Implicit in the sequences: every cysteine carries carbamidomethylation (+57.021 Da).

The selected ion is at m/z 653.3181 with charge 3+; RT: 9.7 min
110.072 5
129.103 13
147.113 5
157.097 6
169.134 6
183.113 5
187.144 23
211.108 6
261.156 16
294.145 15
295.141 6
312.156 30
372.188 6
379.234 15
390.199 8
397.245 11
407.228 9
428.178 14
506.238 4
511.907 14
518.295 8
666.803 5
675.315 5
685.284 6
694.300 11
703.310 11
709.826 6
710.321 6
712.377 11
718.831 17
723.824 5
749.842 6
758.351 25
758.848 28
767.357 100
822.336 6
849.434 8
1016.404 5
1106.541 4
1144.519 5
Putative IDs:
1. [-17.0265]-QVTIPSQDQEHGHKENK [firm]
PTMs: cyclisation to pyroglutamate on the N-terminus; Elemental formula: C82H128N26O30; Matched intensity: 73%; Species: Homo sapiens
Peak annotations:
147.11: y1
261.16: y2
390.20: y3
518.30: y4
712.38: y6
849.43: y7
1106.54: y9
675.32: y11 2+
718.83: y12 2+
767.36: y13 2+
211.11: b2
312.16: b3
129.10: y1-H2O
372.19: y3-H2O
666.80: y11-NH3 2+
709.83: y12-H2O 2+
710.32: y12-NH3 2+
758.35: y13-H2O 2+
758.85: y13-NH3 2+
294.15: b3-H2O
407.23: b4-H2O
183.11: a2
428.18: internal PSQD
685.28: internal PSQDQE
110.07: imm(H)

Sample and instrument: Sample: Homo sapiens. Sample details: material: seminal plasma. Spectra were acquired by HCD fragmentation.